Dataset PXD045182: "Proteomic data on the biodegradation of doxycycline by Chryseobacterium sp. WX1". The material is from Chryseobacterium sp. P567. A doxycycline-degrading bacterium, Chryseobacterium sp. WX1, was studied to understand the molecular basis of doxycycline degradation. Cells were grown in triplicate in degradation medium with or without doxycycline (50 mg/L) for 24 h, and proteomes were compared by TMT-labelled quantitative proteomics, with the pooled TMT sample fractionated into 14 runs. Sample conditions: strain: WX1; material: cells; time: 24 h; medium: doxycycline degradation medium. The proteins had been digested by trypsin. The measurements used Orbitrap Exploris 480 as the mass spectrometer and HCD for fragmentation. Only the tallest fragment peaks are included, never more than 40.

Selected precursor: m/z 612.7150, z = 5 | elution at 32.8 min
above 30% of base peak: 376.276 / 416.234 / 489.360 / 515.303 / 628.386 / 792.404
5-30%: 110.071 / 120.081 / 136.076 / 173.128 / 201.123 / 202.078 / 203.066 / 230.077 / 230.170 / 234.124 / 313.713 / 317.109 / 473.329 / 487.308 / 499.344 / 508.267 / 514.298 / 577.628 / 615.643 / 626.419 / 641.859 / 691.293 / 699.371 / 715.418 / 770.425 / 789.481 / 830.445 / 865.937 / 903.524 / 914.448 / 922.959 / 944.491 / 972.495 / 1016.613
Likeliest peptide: [TMT6plex]-GEVLSDNATVNFGEDHELNYHLK[TMT6plex]
P(correct): 99%
Modified residues: a TMT 6/10/11-plex tag on the N-terminus and a TMT 6/10/11-plex tag on K23; Elemental formula: C129[13C]8H209N33[15N]2O44; Bonds covered: 18 of 22; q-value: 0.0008; Measured neutral mass: 3058.539 Da; Order taken from the database: G1-E2, A8-T9, G13-E14, H16-E17
Marked peaks:
110.07,immonium H
120.08,immonium F
136.08,immonium Y
173.13,int. LS-CO
201.12,int. LS
203.07,int. SD
230.08,int. DN
230.17,tag ion
313.71,y3++
317.11,int. SDN
376.28,y1
416.23,b2
487.31,a3
489.36,y2
515.30,b3
577.63,y12+++
615.64,y13+++
626.42,y3
628.39,b4
641.86,y8++
699.37,y9++
715.42,b5
789.48,y4
792.40,y11++
830.45,b6
865.94,y12++
903.52,y5
914.45,y13-NH3++
922.96,y13++
944.49,b7
972.50,y14++
1016.61,y6